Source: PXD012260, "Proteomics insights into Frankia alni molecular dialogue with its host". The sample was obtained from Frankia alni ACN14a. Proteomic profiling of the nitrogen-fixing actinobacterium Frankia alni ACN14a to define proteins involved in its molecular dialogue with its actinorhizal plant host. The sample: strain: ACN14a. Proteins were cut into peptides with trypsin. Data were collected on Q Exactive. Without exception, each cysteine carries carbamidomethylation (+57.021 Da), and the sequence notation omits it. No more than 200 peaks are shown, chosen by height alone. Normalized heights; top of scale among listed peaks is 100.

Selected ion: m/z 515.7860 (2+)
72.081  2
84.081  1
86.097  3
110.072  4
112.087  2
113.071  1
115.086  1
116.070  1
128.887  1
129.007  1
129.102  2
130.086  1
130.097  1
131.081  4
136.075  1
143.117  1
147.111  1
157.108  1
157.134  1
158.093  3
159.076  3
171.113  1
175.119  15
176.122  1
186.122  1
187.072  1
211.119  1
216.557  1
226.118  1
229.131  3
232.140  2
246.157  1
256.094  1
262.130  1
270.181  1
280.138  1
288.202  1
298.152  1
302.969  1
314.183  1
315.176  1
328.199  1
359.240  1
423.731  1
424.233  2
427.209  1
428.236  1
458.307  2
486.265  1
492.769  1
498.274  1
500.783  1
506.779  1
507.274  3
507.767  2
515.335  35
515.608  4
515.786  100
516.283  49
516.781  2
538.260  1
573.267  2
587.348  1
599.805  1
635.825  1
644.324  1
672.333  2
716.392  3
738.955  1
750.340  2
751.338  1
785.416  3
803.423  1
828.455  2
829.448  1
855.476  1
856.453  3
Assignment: SAREEVLAR
Probability: 99%
Formula: C42H75N15O15; Monoisotopic mass: 1029.5567 Da; Matched intensity: 74%; Bonds covered: 7 of 8; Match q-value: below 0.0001; Organism: Frankia alni; Precursor neutral mass: 1029.557 Da; Order taken from the database: S1-A2
Assigned peaks:
72.081 imm. V
86.097 imm. L/I
112.087 imm. R-NH3
131.081 a2
157.108 y1-H2O
158.093 y1-NH3
159.076 b2
175.119 y1
176.122 y1 iso1
229.131 y2-NH3
246.157 y2
298.152 b3-NH3
315.176 b3
359.240 y3
428.236 y7-NH3++
458.307 y4
506.779 precursor-H2O++
507.274 precursor-NH3++
515.786 precursor++
516.283 precursor++ iso1
516.781 precursor++ iso2
573.267 b5
587.348 y5
672.333 b6
716.392 y6
785.416 b7
828.455 a8
855.476 y7-NH3
856.453 b8